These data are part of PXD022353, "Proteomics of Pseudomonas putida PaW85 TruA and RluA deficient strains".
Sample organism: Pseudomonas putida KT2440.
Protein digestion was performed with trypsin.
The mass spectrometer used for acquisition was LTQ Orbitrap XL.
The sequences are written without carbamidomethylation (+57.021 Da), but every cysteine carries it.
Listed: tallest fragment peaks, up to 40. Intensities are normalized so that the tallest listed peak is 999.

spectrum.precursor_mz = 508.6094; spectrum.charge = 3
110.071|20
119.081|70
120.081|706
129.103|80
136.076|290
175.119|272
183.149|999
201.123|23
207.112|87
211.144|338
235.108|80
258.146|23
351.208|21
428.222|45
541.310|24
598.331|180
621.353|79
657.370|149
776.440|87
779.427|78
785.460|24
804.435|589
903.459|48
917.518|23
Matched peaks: y1 +R = 175.119, y4 +LWF = 621.353, y6 +SA = 779.427, b4 = 428.222, b5 +L = 541.310, b6 +G = 598.331, b9 +FSA = 903.459, immonium F = 120.081
Possible peptides:
1) RAEALGFSALWFR, 99%
Calculated mass: 1522.8045 Da
Matched intensity: 33%
Species: Pseudomonas putida
Neutral mass: 1522.806 Da